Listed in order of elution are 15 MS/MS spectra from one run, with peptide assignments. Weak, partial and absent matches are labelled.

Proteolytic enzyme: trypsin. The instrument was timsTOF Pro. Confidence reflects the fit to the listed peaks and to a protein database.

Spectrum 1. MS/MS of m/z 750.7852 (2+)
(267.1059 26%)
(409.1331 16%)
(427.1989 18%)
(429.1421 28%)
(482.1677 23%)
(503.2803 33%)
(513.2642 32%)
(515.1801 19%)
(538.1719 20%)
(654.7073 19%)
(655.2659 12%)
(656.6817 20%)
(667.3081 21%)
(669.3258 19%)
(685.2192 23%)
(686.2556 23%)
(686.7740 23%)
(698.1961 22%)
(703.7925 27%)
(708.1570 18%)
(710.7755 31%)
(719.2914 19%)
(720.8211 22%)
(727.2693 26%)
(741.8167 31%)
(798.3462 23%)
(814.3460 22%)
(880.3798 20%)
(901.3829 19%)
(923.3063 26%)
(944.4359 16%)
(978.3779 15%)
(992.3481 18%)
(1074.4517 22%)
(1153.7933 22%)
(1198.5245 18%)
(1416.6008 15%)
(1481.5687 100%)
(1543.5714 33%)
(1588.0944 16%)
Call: EHC[+57.0215]M[+15.9949]EMNYGASR
ID confidence: 0.80
Other possibilities: EHC[+57.0215]MEM[+15.9949]NYGASR, 0.10
Same sequence; the site is what is uncertain.
Neutral mass: 1499.556 Da
Annotated peaks under the best match: [(667.3081, "y6"), (798.3462, "y7"), (686.2556, "y11++"), (267.1059, "b2")]

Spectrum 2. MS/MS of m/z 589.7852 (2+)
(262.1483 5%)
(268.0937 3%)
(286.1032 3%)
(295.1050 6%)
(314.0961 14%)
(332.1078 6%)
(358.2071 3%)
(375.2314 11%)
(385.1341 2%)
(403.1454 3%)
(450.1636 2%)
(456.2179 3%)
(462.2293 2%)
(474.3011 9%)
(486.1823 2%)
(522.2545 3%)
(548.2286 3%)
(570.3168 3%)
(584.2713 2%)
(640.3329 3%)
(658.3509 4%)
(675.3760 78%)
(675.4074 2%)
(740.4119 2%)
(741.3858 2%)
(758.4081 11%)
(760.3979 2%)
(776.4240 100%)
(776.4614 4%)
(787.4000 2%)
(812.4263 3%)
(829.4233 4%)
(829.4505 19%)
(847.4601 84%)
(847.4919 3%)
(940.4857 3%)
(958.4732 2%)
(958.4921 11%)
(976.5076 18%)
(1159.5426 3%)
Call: DSEATSNVISR
ID confidence: 0.99
Theoretical neutral mass: 1177.5575 Da
Share of listed intensity explained: 85%
Bonds covered: 7 of 10
From protein: Vitellogenin (LOC115192166, A0A674F724)
Neutral mass: 1177.556 Da
Annotated peaks: [(262.1483, "y2"), (375.2314, "y3"), (474.3011, "y4"), (675.3760, "y6"), (776.4240, "y7"), (847.4601, "y8"), (976.5076, "y9"), (332.1078, "b3"), (403.1454, "b4"), (358.2071, "y3-NH3"), (658.3509, "y6-NH3"), (758.4081, "y7-H2O"), (829.4505, "y8-H2O"), (958.4921, "y9-H2O"), (314.0961, "b3-H2O"), (385.1341, "b4-H2O"), (486.1823, "b5-H2O")]

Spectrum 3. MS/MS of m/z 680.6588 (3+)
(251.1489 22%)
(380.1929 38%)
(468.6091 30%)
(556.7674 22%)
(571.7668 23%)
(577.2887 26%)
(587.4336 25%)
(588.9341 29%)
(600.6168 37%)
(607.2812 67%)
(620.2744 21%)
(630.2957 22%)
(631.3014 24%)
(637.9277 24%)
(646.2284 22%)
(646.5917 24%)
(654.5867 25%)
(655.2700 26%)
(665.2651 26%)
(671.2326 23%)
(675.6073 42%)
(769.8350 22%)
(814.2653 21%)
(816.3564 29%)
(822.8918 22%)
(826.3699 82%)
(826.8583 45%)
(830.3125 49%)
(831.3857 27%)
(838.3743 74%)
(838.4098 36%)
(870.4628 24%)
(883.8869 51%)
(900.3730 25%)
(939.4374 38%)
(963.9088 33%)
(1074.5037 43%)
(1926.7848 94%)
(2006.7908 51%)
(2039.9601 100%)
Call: IEHLYQNPQTHTEGNMK
ID confidence: 0.60
Other possibilities: none of these, 0.40
Neutral mass: 2038.955 Da
Annotated peaks: [(816.3564, "y7"), (571.7668, "y10++"), (380.1929, "b3"), (900.3730, "y8-NH3"), (620.2744, "y11-NH3++"), (2039.9601, "precursor")]

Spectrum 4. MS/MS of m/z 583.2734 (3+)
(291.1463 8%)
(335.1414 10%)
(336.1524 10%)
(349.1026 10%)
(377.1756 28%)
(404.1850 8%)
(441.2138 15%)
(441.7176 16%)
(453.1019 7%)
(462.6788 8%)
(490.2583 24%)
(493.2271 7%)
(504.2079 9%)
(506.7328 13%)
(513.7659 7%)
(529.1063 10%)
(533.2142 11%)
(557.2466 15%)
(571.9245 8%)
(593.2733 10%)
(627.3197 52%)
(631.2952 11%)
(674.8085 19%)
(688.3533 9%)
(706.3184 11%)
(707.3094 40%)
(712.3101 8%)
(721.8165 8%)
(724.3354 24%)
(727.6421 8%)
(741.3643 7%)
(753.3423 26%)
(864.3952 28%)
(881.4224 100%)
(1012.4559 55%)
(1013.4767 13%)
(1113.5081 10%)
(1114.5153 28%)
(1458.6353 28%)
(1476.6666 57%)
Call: SEEPGRPNAAYASDQR
ID confidence: 0.30
Other possibilities: DVGGETVSMMLSVFM[+15.9949]K selected as M+1, 0.10; none of these, 0.60
Different peptides fit this precursor.
Neutral mass: 1746.798 Da
Annotated peaks under the best match: [(881.4224, "y8"), (441.2138, "y8++"), (753.3423, "b7"), (377.1756, "b7++"), (864.3952, "y8-NH3"), (441.7176, "y8++ iso1")]

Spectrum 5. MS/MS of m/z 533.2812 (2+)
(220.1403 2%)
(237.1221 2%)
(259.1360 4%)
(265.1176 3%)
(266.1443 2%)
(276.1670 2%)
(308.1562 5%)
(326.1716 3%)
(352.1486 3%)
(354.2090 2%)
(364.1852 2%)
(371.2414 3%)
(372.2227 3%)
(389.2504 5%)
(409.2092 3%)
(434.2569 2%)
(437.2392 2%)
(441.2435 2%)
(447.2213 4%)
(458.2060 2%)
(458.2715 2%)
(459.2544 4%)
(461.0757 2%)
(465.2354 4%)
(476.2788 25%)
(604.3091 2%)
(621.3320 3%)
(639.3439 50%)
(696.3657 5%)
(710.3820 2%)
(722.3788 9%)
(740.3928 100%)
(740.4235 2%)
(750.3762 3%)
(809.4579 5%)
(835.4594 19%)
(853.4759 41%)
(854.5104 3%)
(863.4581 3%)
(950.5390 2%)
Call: DPLTYSITR
ID confidence: 0.99
Theoretical neutral mass: 1064.5502 Da
Share of listed intensity explained: 87%
Bonds covered: 7 of 8
Neutral mass: 1064.548 Da
Annotated peaks: [(276.1670, "y2"), (389.2504, "y3"), (476.2788, "y4"), (639.3439, "y5"), (740.3928, "y6"), (853.4759, "y7"), (950.5390, "y8"), (326.1716, "b3"), (259.1360, "y2-NH3"), (371.2414, "y3-H2O"), (372.2227, "y3-NH3"), (458.2715, "y4-H2O"), (459.2544, "y4-NH3"), (621.3320, "y5-H2O"), (722.3788, "y6-H2O"), (835.4594, "y7-H2O"), (308.1562, "b3-H2O"), (409.2092, "b4-H2O"), (237.1221, "int TY-CO"), (265.1176, "int TY"), (352.1486, "int TYS"), (364.1852, "int YSI"), (465.2354, "int LTYS")]

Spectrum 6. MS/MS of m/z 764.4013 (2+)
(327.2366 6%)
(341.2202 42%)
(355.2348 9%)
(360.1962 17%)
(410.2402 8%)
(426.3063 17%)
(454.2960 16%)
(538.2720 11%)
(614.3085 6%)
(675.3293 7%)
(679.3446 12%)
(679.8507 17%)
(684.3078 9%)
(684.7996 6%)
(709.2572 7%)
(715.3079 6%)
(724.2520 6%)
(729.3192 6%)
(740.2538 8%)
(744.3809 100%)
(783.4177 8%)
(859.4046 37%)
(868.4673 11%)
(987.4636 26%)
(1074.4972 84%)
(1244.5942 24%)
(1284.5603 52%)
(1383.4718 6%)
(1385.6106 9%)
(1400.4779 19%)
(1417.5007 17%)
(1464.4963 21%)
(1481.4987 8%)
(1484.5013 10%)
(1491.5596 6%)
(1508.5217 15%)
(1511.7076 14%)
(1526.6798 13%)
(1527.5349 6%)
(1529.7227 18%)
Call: VAIGISQDPMGVQGR
ID confidence: 0.99
Theoretical neutral mass: 1526.7875 Da
Share of listed intensity explained: 56%
Bonds covered: 8 of 14
From protein: Alpha-galactosidase (NAGA, A0A674BSZ7)
Neutral mass: 1526.788 Da
Annotated peaks: [(360.1962, "y3"), (744.3809, "y7"), (859.4046, "y8"), (987.4636, "y9"), (1074.4972, "y10"), (1244.5942, "y12"), (679.3446, "y13++"), (341.2202, "b4"), (454.2960, "b5"), (426.3063, "a5"), (355.2348, "int AIGI"), (679.8507, "y13++ iso1")]

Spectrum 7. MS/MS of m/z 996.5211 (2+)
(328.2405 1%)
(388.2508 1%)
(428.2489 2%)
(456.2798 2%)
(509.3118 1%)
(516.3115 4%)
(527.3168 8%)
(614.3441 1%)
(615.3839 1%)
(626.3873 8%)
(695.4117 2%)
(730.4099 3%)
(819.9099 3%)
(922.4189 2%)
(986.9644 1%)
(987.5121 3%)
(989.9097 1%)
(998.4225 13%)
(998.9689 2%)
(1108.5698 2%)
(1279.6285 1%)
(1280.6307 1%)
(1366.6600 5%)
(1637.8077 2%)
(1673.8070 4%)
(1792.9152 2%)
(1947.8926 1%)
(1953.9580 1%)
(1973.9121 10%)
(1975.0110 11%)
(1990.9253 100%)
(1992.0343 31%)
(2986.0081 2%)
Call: VVGVTAVSGNTNYDVQQIK
ID confidence: 0.99
Theoretical neutral mass: 1991.0324 Da
Share of listed intensity explained: 32%
Bonds covered: 10 of 18
From protein: Metalloproteinase inhibitor 2 (TIMP2, A0A673VZ04)
Neutral mass: 1991.028 Da
Annotated peaks: [(388.2508, "y3"), (516.3115, "y4"), (615.3839, "y5"), (730.4099, "y6"), (1108.5698, "y9"), (1279.6285, "y11"), (1366.6600, "y12"), (1637.8077, "y15"), (456.2798, "b5"), (527.3168, "b6"), (626.3873, "b7"), (509.3118, "b6-H2O"), (695.4117, "b8-H2O"), (987.5121, "precursor-H2O++"), (1992.0343, "precursor"), (1280.6307, "y11 iso1")]

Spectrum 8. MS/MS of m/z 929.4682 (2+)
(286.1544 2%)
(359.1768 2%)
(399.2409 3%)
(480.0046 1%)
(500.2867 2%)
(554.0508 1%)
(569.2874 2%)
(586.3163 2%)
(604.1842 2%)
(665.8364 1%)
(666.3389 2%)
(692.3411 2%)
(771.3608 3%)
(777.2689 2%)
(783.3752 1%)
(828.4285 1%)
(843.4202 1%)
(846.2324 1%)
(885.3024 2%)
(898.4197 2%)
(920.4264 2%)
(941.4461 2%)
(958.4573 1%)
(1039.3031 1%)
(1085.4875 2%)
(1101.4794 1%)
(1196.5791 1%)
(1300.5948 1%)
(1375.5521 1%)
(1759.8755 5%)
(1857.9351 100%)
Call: VWLEPFKDEQPENVK
ID confidence: 0.90
Theoretical neutral mass: 1856.9309 Da
Share of listed intensity explained: 72%
Bonds covered: 6 of 14
Neutral mass: 1856.922 Da
Annotated peaks: [(586.3163, "y5"), (843.4202, "y7"), (958.4573, "y8"), (665.8364, "y11++"), (286.1544, "b2"), (399.2409, "b3"), (569.2874, "y5-NH3"), (1857.9351, "precursor")]

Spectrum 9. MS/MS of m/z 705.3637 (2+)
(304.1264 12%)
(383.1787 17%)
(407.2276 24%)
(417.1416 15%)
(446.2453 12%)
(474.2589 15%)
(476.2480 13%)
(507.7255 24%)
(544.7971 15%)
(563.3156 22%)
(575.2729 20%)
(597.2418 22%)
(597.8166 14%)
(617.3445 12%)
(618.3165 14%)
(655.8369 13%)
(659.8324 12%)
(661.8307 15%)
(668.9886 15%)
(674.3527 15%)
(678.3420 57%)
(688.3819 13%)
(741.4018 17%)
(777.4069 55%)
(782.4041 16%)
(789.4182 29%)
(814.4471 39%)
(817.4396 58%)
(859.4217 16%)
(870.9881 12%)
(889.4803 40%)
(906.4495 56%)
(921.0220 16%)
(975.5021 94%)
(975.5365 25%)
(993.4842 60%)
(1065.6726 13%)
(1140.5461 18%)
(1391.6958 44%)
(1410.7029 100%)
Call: YSALSATEIGELR
ID confidence: 0.90
Theoretical neutral mass: 1408.7198 Da
Share of listed intensity explained: 25%
Bonds covered: 5 of 12
Neutral mass: 1408.713 Da
Annotated peaks: [(474.2589, "y4"), (817.4396, "y7"), (975.5021, "y9"), (544.7971, "y10++"), (993.4842, "b10"), (304.1264, "b3-H2O"), (575.2729, "b6-H2O")]

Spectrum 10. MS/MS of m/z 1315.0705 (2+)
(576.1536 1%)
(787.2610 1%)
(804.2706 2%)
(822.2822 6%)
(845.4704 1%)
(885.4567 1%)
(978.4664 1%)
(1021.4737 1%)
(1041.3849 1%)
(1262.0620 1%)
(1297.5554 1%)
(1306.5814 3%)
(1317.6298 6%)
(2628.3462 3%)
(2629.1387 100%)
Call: EDDEVSM[+15.9949]PQYDTETQSLIDAAQK
ID confidence: 0.60
Other possibilities: none of these, 0.40
Neutral mass: 2628.126 Da
Annotated peaks: [(845.4704, "y8"), (1021.4737, "y18++"), (822.2822, "b7"), (804.2706, "b7-H2O"), (1306.5814, "precursor-NH3++"), (2629.1387, "precursor")]

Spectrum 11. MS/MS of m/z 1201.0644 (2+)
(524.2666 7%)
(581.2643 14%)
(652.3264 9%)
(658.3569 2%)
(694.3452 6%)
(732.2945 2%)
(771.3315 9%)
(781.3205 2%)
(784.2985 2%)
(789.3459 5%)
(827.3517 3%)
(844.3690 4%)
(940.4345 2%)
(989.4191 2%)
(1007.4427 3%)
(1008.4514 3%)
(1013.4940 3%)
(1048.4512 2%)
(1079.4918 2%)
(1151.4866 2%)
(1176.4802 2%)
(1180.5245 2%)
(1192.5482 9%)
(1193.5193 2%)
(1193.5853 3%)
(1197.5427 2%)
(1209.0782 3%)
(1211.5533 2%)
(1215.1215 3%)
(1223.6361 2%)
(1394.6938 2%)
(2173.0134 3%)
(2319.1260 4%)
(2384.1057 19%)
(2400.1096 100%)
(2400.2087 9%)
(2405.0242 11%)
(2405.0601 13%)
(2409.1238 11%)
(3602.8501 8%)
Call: EVDTGNDIYGNPITM[+15.9949]IQYDVK
ID confidence: 0.90
Theoretical neutral mass: 2400.1155 Da
Share of listed intensity explained: 17%
Bonds covered: 7 of 20
From protein: Metalloproteinase inhibitor 2 (TIMP2, A0A674F2D3)
Neutral mass: 2400.114 Da
Annotated peaks: [(524.2666, "y4"), (652.3264, "y5"), (1013.4940, "y8"), (1223.6361, "y10"), (1394.6938, "y12"), (2173.0134, "y19"), (844.3690, "b8"), (1007.4427, "b9"), (827.3517, "b8-NH3"), (989.4191, "b9-H2O"), (1192.5482, "precursor-NH3++"), (1008.4514, "b9 iso1")]

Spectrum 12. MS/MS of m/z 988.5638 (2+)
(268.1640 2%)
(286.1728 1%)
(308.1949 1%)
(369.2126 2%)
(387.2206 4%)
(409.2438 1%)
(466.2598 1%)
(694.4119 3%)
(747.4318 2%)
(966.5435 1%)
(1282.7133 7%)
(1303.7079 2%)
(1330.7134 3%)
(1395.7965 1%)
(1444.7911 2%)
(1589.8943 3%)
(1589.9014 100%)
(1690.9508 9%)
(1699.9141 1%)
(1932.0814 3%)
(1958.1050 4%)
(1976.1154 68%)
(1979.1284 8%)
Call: ATLTPPLPETFHVAQLLK
ID confidence: 0.60
Other possibilities: none of these, 0.40
Neutral mass: 1975.113 Da
Annotated peaks: [(1282.7133, "y11"), (1395.7965, "y12"), (1589.9014, "y14"), (1690.9508, "y15"), (286.1728, "b3"), (387.2206, "b4"), (694.4119, "b7"), (268.1640, "b3-H2O"), (369.2126, "b4-H2O"), (466.2598, "b5-H2O"), (1699.9141, "b16-NH3"), (1976.1154, "precursor"), (308.1949, "int PPL"), (409.2438, "int LTPP")]

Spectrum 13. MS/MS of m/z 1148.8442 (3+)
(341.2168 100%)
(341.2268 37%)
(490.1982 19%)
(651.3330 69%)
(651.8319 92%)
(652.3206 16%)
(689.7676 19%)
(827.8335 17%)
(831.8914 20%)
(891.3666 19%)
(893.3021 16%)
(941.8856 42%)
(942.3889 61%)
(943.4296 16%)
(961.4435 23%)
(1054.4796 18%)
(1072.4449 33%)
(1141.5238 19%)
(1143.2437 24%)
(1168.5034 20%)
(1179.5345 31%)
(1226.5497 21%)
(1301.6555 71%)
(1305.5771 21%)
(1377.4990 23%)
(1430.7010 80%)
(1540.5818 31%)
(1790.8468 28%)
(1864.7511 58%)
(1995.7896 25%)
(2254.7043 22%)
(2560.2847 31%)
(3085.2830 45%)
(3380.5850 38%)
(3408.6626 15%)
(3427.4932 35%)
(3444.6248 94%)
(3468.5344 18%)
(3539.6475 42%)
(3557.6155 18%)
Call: ETTGC[+57.0215]NDDQDLQYLQTMEPQC[+57.0215]FDLTVPPK selected as M+1
ID confidence: 0.85
Other possibilities: none of these, 0.15
Theoretical neutral mass: 3442.5003 Da
Share of listed intensity explained: 46%
Bonds covered: 7 of 28
Neutral mass: 3443.511 Da (M+1 peak)
Annotated peaks: [(341.2168, "y3"), (1301.6555, "y11"), (651.3330, "y11++"), (1430.7010, "y12"), (831.8914, "y14++"), (1790.8468, "y15"), (893.3021, "b8"), (1540.5818, "b13"), (1864.7511, "b16-H2O"), (1995.7896, "b17-H2O"), (3085.2830, "b26-H2O"), (490.1982, "int QTME"), (651.8319, "y11++ iso1")]

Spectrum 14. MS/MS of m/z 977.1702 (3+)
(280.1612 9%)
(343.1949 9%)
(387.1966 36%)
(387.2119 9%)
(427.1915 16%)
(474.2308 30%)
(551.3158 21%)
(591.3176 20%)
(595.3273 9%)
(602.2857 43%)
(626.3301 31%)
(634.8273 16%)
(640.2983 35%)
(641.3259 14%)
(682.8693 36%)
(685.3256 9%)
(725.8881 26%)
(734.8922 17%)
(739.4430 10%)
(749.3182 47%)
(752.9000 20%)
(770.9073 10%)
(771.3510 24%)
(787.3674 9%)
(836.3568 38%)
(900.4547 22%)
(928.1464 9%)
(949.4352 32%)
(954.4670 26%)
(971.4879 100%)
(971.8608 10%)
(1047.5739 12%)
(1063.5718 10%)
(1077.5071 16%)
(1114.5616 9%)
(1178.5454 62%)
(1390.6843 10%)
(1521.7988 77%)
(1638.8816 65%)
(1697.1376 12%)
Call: NPNTNVFLAPISISAVLTQLSM[+15.9949]GASPDR
ID confidence: 0.99
Theoretical neutral mass: 2928.5015 Da
Share of listed intensity explained: 68%
Bonds covered: 15 of 27
Neutral mass: 2928.489 Da
Annotated peaks: [(387.1966, "y3"), (474.2308, "y4"), (602.2857, "y6"), (749.3182, "y7"), (836.3568, "y8"), (949.4352, "y9"), (1077.5071, "y10"), (1178.5454, "y11"), (1390.6843, "y13"), (427.1915, "b4"), (640.2983, "b6"), (787.3674, "b7"), (900.4547, "b8"), (971.4879, "b9"), (1638.8816, "b16"), (685.3256, "y7-CH4SO"), (1063.5718, "y21-NH3++"), (954.4670, "b9-NH3"), (1521.7988, "b15-H2O"), (343.1949, "int LTQ")]

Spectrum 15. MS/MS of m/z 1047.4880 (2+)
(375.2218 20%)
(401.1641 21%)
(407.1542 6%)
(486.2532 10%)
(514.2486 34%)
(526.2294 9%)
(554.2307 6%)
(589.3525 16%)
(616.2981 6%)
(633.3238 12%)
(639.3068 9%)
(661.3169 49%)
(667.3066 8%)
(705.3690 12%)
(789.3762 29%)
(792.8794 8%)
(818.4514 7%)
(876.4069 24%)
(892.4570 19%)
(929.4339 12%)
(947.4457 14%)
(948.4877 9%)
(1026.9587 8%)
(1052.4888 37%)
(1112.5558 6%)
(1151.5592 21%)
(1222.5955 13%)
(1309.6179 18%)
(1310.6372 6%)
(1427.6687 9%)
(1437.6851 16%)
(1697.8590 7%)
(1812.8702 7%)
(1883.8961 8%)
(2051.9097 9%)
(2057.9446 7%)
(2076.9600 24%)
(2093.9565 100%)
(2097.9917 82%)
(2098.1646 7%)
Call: YQDFLGEEYMIAMQSLR
ID confidence: 0.90
Theoretical neutral mass: 2092.9598 Da
Share of listed intensity explained: 20%
Bonds covered: 5 of 16
Neutral mass: 2092.961 Da
Annotated peaks: [(705.3690, "y6"), (818.4514, "y7"), (1112.5558, "y9"), (1427.6687, "y12"), (407.1542, "b3"), (667.3066, "b5"), (2093.9565, "precursor")]